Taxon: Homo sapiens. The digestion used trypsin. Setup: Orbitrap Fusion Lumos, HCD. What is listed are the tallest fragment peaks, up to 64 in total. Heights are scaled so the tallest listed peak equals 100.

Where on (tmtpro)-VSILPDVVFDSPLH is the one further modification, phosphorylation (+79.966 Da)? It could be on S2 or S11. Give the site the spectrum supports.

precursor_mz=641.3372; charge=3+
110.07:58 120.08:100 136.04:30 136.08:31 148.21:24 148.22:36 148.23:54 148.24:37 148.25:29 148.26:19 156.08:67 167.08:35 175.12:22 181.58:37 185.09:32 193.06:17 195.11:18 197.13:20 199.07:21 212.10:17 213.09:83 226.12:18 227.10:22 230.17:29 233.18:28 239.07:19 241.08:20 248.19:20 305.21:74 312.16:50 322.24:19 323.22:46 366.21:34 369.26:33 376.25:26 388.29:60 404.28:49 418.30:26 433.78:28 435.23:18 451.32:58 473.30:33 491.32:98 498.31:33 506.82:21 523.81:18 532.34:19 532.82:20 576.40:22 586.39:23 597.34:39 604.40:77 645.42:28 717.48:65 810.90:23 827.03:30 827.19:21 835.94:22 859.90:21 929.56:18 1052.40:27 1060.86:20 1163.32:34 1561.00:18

There is a fit between b2 at 491.32, b3 at 604.40 and b4 at 717.48 and S11, and none between b2 at 491.32, b3 at 604.40 and b4 at 717.48 and S2. The site is S11: (tmtpro)-VSILPDVVFDS(ph)PLH.

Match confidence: 99%
Peak labels:
* 110.07 = immonium H
* 120.08 = immonium F
* 156.08 = y1
* 305.21 = whole tag
* 312.16 = int PDV
* 366.21 = y3
* 404.28 = b1
* 435.23 = y4-H3PO4
* 473.30 = b2-H2O
* 491.32 = b2
* 576.40 = a3
* 586.39 = b3-H2O
* 604.40 = b3
* 717.48 = b4
* 929.56 = b6